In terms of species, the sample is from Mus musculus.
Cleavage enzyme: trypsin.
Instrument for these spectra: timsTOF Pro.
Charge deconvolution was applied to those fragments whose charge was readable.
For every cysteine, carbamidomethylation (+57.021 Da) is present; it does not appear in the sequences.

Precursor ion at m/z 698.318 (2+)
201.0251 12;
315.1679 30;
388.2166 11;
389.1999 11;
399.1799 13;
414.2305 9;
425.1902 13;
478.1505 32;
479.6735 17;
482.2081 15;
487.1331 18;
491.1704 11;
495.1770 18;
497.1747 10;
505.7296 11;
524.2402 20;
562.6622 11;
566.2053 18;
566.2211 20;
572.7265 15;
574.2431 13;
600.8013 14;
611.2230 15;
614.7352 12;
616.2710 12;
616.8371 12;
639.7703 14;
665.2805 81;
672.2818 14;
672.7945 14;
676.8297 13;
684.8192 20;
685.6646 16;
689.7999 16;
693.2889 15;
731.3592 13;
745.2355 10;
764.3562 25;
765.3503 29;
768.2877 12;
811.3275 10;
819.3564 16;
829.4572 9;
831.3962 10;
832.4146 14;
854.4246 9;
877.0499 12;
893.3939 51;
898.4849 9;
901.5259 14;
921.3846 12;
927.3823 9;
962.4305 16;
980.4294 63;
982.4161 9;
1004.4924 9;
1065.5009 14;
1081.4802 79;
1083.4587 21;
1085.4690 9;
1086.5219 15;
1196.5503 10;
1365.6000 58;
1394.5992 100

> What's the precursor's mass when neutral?
1394.621 Da. Working: subtract the proton mass 1.00728 from the m/z, then multiply by 2.

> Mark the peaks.
y5 at 665.2805, y9 at 1081.4802, y8 at 980.4294, y7 at 893.3939, y3-NH3 at 478.1505, b3 at 315.1679, y6 at 764.3562, y4 at 566.2211, y3 at 495.1770, precursor-NH3^2 at 689.7999, y8-H2O at 962.4305, y8-NH3^2 at 482.2081, b7 at 731.3592

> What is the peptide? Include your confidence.
SNLTSEVVACCR (confidence 0.99)